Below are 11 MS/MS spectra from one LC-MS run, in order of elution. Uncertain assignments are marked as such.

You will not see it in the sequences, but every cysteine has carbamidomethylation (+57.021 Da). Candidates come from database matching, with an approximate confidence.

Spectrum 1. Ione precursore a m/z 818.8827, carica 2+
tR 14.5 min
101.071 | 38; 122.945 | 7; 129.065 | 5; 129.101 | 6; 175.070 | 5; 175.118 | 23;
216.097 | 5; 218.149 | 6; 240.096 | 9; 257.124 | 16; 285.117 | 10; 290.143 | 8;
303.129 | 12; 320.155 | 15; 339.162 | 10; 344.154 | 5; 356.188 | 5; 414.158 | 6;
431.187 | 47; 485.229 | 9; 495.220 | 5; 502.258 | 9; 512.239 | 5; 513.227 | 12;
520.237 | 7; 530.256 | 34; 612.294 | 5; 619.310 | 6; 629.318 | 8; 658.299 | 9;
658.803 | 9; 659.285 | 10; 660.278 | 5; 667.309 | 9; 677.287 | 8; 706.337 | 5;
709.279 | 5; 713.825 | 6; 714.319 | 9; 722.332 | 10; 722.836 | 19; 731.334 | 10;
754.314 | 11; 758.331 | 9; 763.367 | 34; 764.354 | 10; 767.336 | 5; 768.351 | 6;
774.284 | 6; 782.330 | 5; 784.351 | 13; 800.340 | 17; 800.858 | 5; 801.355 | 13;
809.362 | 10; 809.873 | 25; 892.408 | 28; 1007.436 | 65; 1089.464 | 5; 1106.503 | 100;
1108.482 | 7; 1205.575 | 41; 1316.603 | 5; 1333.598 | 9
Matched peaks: 175.12 y1 +R; 290.14 y2 +D; 619.31 y5 +NSK; 706.34 y6 +S; 763.37 y7 +G; 892.41 y8 +E; 1007.44 y9 +D; 1106.50 y10 +V; 1205.58 y11 +V; 667.31 y12²⁺ +Q; 175.07 b2 +SS; 303.13 b3 +Q; 431.19 b4 +Q; 530.26 b5 +V; 629.32 b6 +V; 731.33 b14²⁺; 495.22 y9-H2O²⁺; 1089.46 y10-NH3; 1316.60 y12-NH3; 658.80 y12-NH3²⁺; 722.84 y13-NH3²⁺; 285.12 b3-H2O; 414.16 b4-NH3; 512.24 b5-H2O; 513.23 b5-NH3; 612.29 b6-NH3; 502.26 a5; 809.36 parent-H2O²⁺; 809.87 parent-NH3²⁺; 216.10 internal-SQ; 257.12 internal-QQ; 344.15 internal-SQQ; 101.07 immonium Q
Hits:
1) SSQQVVDEGSNSKDR via the M+1 peak (near certain, 99%)

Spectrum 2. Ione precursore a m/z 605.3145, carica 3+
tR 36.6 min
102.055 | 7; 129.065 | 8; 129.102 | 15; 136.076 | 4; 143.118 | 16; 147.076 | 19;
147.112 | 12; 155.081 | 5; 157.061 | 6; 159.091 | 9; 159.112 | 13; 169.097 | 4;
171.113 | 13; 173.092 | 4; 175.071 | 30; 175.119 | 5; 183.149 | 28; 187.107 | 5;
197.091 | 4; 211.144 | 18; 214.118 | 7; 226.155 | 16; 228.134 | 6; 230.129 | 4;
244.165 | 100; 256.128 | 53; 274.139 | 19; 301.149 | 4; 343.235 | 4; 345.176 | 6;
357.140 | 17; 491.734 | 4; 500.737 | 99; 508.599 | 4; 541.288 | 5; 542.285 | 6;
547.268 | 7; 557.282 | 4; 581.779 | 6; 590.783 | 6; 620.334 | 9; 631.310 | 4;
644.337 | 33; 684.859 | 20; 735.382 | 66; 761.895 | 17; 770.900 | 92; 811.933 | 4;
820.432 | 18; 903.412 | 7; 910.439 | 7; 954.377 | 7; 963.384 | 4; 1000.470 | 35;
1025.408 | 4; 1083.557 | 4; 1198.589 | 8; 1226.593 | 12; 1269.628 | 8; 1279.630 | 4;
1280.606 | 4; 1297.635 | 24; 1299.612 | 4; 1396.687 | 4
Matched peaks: 147.11 y1 +K; 244.17 y2 +P; 343.24 y3 +V; 1083.56 y10; 542.29 y10²⁺; 620.33 y11²⁺ +R; 684.86 y12²⁺ +E; 735.38 y13²⁺ +T; 770.90 y14²⁺ +A; 820.43 y15²⁺ +V; 175.07 b2 +SS; 274.14 b3 +V; 345.18 b4 +A; 129.10 y1-H2O; 226.16 y2-H2O; 761.90 y14-H2O²⁺; 157.06 b2-H2O; 256.13 b3-H2O; 147.08 a2; 143.12 internal-VA-CO; 155.08 internal-AT-H2O; 159.11 internal-SV-CO; 169.10 internal-SV-H2O; 171.11 internal-VA; 173.09 internal-AT; 187.11 internal-SV; 102.06 immonium E
Hits:
1) SSVATERPPQETTSVPK (near certain, 99%)

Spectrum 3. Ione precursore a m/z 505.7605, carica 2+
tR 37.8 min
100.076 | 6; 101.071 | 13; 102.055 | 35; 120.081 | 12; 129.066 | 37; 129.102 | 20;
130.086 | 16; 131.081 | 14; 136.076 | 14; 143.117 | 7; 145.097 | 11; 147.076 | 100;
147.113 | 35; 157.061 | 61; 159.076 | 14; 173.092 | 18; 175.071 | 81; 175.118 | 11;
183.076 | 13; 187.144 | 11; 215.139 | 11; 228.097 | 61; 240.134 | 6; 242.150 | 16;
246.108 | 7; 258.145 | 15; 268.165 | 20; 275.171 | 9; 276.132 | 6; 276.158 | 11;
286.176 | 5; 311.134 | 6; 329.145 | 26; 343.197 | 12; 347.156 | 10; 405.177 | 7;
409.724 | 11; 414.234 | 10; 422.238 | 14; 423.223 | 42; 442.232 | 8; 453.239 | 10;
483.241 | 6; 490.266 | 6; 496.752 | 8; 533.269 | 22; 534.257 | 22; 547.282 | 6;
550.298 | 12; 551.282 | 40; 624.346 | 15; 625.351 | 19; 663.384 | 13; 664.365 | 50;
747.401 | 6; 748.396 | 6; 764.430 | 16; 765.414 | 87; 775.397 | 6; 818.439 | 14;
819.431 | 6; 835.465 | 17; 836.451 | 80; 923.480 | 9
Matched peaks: 147.11 y1 +K; 276.16 y2 +Q[+0.9840]; 423.22 y3 +F; 551.28 y4 +Q; 664.37 y5 +I; 765.41 y6 +T; 836.45 y7 +A; 923.48 y8 +S; 175.07 b2 +SS; 246.11 b3 +A; 347.16 b4 +T; 129.10 y1-H2O; 130.09 y1-NH3; 258.15 y2-H2O; 533.27 y4-H2O; 534.26 y4-NH3; 747.40 y6-H2O; 818.44 y7-H2O; 819.43 y7-NH3; 409.72 y7-H2O²⁺; 453.24 y8-H2O²⁺; 157.06 b2-H2O; 228.10 b3-H2O; 329.15 b4-H2O; 442.23 b5-H2O; 147.08 a2; 496.75 parent-H2O²⁺; 131.08 internal-SA-CO; 145.10 internal-AT-CO; 159.08 internal-SA; 173.09 internal-AT; 187.14 internal-TI-CO; 215.14 internal-TI; 242.15 internal-IQ; 268.17 internal-ATI-H2O; 276.13 internal-QF; 286.18 internal-ATI; 343.20 internal-TIQ; 405.18 internal-QFQ[+0.9840]; 414.23 internal-ATIQ; 490.27 internal-TIQF; 101.07 immonium Q; 120.08 immonium F
Hits:
1) SSATIQFQ[+0.9840]K (likely, 75%)
2) SSATIQ[+0.9840]FQK (long shot, 20%)

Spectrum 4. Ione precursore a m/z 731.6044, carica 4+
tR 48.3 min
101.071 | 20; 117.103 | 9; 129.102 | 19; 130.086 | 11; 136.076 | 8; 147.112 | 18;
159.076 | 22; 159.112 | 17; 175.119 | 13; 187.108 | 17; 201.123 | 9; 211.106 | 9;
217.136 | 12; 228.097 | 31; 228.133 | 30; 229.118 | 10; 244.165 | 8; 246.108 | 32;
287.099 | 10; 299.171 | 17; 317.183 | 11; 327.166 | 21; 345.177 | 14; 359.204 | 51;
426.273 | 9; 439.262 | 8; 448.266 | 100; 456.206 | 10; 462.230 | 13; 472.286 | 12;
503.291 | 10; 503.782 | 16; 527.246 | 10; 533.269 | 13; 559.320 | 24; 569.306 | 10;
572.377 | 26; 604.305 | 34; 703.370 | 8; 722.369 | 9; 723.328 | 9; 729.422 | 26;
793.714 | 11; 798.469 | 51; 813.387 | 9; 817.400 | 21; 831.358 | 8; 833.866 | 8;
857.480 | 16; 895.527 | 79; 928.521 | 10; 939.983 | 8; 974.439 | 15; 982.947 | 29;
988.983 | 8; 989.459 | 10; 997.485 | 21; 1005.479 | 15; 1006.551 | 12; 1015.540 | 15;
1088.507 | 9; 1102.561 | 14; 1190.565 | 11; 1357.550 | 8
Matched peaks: 147.11 y1 +K; 159.11 y4³⁺ +SIK; 572.38 y5 +P; 798.47 y7 +PE; 895.53 y8 +P; 448.27 y8²⁺; 939.98 y18²⁺; 997.49 y19²⁺ +D; 793.71 y23³⁺; 817.40 y24³⁺ +A; 159.08 b2 +TG; 246.11 b3 +S; 345.18 b4 +V; 831.36 b9; 129.10 y1-H2O; 130.09 y1-NH3; 439.26 y8-H2O²⁺; 1006.55 y9-NH3; 503.29 y9-H2O²⁺; 503.78 y9-NH3²⁺; 988.98 y19-NH3²⁺; 228.10 b3-H2O; 327.17 b4-H2O; 456.21 b5-H2O; 527.25 b6-H2O; 833.87 b18-H2O²⁺; 317.18 a4; 187.11 internal-SV; 201.12 internal-SI; 211.11 internal-VE-H2O; 229.12 internal-VE; 287.10 internal-N[+0.9840]GN; 426.27 internal-PSIK; 101.07 immonium Q
Hits:
1) TGSVEAN[+0.9840]GNVDTGHVGTSTDQPPEPSIKK (likely, 70%)
2) TGSVEANGN[+0.9840]VDTGHVGTSTDQPPEPSIKK (long shot, 15%)
3) other (long shot, 15%)

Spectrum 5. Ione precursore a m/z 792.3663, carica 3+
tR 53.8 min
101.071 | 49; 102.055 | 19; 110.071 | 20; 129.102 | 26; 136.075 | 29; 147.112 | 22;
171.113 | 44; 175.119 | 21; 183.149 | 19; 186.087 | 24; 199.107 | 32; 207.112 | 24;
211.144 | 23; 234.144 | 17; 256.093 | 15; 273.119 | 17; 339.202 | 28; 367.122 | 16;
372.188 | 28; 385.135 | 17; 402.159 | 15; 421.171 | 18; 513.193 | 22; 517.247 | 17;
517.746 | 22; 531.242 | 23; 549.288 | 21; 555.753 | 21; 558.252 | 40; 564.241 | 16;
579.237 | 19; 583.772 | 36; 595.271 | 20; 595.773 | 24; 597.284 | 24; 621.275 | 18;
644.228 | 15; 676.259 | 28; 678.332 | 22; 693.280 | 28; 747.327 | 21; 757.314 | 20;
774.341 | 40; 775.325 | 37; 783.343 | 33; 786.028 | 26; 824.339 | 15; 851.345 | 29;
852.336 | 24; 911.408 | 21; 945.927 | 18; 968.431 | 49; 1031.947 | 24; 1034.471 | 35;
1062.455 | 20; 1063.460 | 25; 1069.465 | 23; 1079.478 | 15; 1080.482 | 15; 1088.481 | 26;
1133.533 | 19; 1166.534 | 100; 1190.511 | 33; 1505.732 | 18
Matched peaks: 147.11 y1 +K; 234.14 y2 +S; 549.29 y5 +VTD; 678.33 y6 +E; 1034.47 y10; 517.75 y10²⁺; 1133.53 y11 +V; 945.93 y17²⁺; 1031.95 y19²⁺ +GD; 1088.48 y20²⁺ +L; 199.11 b2 +TP; 555.75 b10²⁺; 621.28 b11²⁺ +M; 129.10 y1-H2O; 1079.48 y20-H2O²⁺; 595.27 b6-H2O; 747.33 b14-H2O²⁺; 1062.46 b20-NH3²⁺; 171.11 a2; 786.03 parent-H2O³⁺; 102.06 immonium E
Hits:
1) TPLGDERDEPMVGNNAEVTDSK via the M+1 peak (very likely, 90%)

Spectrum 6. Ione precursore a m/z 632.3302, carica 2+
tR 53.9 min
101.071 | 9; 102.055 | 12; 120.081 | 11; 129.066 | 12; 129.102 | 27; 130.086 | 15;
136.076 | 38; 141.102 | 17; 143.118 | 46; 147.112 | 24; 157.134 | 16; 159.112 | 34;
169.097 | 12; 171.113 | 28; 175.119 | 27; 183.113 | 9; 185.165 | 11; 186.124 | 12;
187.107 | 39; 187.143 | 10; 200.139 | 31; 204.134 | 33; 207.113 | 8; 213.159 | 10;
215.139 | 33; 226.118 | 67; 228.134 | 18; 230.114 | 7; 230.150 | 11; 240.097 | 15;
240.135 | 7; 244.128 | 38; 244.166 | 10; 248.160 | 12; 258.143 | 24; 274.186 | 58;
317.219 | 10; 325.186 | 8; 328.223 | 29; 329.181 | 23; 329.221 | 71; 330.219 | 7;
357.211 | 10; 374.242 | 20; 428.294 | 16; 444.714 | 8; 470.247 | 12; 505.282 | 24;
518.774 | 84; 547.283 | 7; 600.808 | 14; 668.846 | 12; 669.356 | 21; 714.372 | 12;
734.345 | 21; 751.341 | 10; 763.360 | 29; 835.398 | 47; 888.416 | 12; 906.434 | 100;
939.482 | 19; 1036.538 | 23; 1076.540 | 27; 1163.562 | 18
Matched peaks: 147.11 y1 +K; 204.13 y2 +G; 317.22 y3 +I; 374.24 y4 +G; 505.28 y5 +M; 734.35 y7 +ND; 835.40 y8 +T; 906.43 y9 +A; 1076.54 y11 +GI; 1163.56 y12 +S; 187.11 b2 +VS; 244.13 b3 +G; 357.21 b4 +I; 129.10 y1-H2O; 130.09 y1-NH3; 186.12 y2-H2O; 888.42 y9-H2O; 444.71 y9-H2O²⁺; 169.10 b2-H2O; 226.12 b3-H2O; 159.11 a2; 329.22 a4; 228.13 internal-GIG; 240.14 internal-SGI-H2O; 258.14 internal-SGI; 329.18 internal-SGIA
Hits:
1) VSGIATNDMGIGK via the M+1 peak (very likely, 90%)

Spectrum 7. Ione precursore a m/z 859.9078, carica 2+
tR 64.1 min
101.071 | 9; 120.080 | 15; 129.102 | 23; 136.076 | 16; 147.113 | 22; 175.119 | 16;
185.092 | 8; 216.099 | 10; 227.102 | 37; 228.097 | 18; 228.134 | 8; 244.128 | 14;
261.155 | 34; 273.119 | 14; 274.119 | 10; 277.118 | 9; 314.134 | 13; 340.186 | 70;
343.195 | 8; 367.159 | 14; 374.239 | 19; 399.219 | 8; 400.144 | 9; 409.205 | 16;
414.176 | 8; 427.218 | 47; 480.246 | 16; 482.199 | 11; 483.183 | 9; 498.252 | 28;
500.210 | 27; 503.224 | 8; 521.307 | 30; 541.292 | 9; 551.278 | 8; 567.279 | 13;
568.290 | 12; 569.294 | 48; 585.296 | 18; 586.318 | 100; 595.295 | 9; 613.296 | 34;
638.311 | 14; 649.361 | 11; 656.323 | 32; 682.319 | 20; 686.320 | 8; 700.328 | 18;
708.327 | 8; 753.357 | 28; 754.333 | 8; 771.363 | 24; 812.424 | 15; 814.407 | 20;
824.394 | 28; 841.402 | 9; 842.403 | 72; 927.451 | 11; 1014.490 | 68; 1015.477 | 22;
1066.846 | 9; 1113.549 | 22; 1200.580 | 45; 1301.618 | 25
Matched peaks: 147.11 y1 +K; 261.16 y2 +N; 374.24 y3 +L; 521.31 y4 +F; 649.36 y5 +Q; 812.42 y6 +Y; 927.45 y7 +D; 1014.49 y8 +S; 1113.55 y9 +V; 1200.58 y10 +S; 1301.62 y11 +T; 708.33 y12²⁺ +N; 129.10 y1-H2O; 244.13 y2-NH3; 228.10 b3-H2O; 400.14 b5-NH3; 500.21 b6-H2O; 686.32 b8-H2O; 273.12 internal-TGN; 101.07 immonium Q; 120.08 immonium F; 136.08 immonium Y
Hits:
1) GSTGNTSVSDYQFLNK via the M+1 peak (near certain, 99%)

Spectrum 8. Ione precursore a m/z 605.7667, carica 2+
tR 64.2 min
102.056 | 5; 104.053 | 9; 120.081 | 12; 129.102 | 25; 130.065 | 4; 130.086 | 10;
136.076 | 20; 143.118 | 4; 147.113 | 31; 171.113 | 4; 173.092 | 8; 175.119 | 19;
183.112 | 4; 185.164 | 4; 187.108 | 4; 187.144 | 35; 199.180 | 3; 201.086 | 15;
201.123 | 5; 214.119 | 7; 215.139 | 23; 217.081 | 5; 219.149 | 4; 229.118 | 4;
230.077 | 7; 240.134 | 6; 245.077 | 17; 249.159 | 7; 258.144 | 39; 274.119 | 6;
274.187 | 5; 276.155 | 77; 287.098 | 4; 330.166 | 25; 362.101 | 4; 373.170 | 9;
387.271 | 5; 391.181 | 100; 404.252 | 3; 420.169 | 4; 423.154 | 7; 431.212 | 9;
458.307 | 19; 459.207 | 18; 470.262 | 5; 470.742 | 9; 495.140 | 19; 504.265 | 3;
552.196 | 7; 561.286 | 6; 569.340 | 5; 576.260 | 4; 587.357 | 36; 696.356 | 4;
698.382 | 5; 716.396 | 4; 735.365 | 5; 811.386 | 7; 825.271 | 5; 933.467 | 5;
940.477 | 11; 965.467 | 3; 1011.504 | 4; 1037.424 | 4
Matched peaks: 175.12 y1 +R; 274.19 y2 +V; 387.27 y3 +L; 458.31 y4 +A; 716.40 y6 +EE; 214.12 b3 +GGV; 495.14 b5 +ID[+52.9115]; 569.34 y5-H2O; 698.38 y6-H2O; 102.06 immonium E
Hits:
1) GGVIDEEALVR + an iron(III) ion in place of three protons (+52.911 Da) (site open) (likely, 75%)
2) other (long shot, 25%)

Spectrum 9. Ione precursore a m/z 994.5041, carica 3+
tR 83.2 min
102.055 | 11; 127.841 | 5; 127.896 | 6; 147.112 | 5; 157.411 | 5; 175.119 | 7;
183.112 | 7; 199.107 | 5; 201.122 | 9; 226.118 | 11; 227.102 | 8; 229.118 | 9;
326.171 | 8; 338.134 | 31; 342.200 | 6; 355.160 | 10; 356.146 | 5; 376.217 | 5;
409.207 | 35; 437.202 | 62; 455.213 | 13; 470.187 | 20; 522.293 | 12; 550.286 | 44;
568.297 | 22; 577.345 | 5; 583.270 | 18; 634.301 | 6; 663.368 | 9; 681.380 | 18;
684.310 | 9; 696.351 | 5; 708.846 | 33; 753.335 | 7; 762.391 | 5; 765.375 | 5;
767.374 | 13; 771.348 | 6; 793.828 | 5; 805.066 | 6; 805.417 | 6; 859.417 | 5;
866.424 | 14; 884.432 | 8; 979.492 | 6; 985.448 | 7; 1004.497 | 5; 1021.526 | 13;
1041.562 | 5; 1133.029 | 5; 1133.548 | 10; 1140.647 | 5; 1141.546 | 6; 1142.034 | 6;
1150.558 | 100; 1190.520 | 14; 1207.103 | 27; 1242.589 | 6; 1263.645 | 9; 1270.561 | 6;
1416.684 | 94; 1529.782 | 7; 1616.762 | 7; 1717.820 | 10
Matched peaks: 147.11 y1 +K; 376.22 y4 +ASA; 634.30 y6 +EE; 762.39 y7 +K; 1133.55 y10 +EEI; 1416.68 y13 +PAD; 708.85 y13²⁺; 1529.78 y14 +I; 765.38 y14²⁺; 1717.82 y16 +TS; 859.42 y16²⁺; 1207.10 y22²⁺; 227.10 b2 +EP; 356.15 b3 +E; 455.21 b4 +V; 568.30 b5 +I; 681.38 b6 +L; 1150.56 b10; 1263.65 b11 +I; 201.12 y2-NH3; 1141.55 y21-H2O²⁺; 1142.03 y21-NH3²⁺; 338.13 b3-H2O; 437.20 b4-H2O; 550.29 b5-H2O; 663.37 b6-H2O; 102.06 a1; 199.11 a2; 226.12 internal-PQ; 229.12 internal-EV; 326.17 internal-PEV; 342.20 internal-EVI; 355.16 internal-PQE; 470.19 internal-PQED; 583.27 internal-PQEDI
Hits:
1) EPEVILPQEDITSIPADEEIKEEASAK via the M+1 peak (near certain, 99%)

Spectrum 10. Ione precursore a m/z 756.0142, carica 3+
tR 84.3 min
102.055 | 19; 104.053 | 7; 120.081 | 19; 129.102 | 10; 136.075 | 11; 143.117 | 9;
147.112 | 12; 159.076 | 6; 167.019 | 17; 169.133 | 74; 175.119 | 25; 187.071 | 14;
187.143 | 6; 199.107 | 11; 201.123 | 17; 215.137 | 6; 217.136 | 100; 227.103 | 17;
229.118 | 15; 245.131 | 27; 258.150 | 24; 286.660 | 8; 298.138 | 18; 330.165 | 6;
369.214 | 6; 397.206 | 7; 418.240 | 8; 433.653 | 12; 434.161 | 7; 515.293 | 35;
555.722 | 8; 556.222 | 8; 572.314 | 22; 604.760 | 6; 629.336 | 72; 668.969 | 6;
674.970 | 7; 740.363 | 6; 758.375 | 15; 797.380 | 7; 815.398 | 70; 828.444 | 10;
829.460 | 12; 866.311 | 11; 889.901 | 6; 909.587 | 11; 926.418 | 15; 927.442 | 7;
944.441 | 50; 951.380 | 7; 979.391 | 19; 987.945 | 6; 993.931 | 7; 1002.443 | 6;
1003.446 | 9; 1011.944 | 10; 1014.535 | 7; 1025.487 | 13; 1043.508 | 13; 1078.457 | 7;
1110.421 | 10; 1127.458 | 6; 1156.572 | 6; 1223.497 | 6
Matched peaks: 175.12 y1 +R; 418.24 y4 +GSV; 515.29 y5 +P; 258.15 y5²⁺; 572.31 y6 +G; 286.66 y6²⁺; 629.34 y7 +G; 758.38 y8 +E; 944.44 y10 +EG; 1043.51 y11 +V; 245.13 b2 +IM; 815.40 b8; 740.36 y8-H2O; 1002.44 y20-H2O²⁺; 797.38 b8-H2O; 217.14 a2; 159.08 internal-EG-CO; 187.07 internal-EG; 199.11 internal-PE-CO; 201.12 internal-SI; 227.10 internal-PE; 229.12 internal-VE; 298.14 internal-PEA; 397.21 internal-PEAV; 102.06 immonium E; 104.05 immonium M
Hits:
1) IMPEAVSSIEIVEGEGGPGSVR with an iron(III) ion in place of three protons (+52.911 Da); the site is not settled (very likely, 90%)

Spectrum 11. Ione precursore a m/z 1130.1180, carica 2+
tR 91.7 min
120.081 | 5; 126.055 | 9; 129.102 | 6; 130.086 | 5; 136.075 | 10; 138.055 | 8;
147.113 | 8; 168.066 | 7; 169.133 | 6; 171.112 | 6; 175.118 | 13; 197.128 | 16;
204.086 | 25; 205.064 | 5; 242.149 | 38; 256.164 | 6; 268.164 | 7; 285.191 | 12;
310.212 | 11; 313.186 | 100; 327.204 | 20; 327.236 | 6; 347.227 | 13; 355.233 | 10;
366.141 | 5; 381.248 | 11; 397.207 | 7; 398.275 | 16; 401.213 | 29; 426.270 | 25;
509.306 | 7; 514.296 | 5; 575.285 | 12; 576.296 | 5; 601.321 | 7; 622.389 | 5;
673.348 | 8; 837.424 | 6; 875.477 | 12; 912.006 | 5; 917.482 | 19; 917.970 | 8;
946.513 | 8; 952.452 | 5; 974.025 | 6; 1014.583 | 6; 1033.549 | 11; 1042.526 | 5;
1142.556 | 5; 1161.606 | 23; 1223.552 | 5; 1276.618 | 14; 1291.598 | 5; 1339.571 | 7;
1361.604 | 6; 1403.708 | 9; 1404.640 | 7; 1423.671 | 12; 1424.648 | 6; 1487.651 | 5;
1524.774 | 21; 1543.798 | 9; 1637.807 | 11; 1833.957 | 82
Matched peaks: 147.11 y1 +K; 347.23 y3 +SL; 875.48 y8; 946.51 y9 +A; 1033.55 y10 +S; 1161.61 y12 +GA; 1276.62 y13 +D; 1833.96 y18; 917.48 y18²⁺; 974.03 y19²⁺ +I; 242.15 b3 +AAV; 313.19 b4 +A; 426.27 b5 +I; 622.39 b7 +PV; 129.10 y1-H2O; 130.09 y1-NH3; 285.19 a4; 398.28 a5; 169.13 internal-PV-CO; 171.11 internal-AV; 197.13 internal-PV; 310.21 internal-IPV; 355.23 internal-AVAI; 381.25 internal-VAIP; 120.08 immonium F
Hits:
1) AAVAIPVITFDGASAGEQTISLK (near certain, 99%)

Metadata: Origin (species): Marchantia polymorpha. Sample conditions: run type: fraction series; material: thallus with rhizoids; pooled conditions: Tak-1, Tak-2, Mpfer-1, Mpmri-1; extract: strong cation exchange fractionation; fraction: SCX fraction 5. The digest was prepared with trypsin. Mass spectrometer Q Exactive Plus, fragmentation HCD.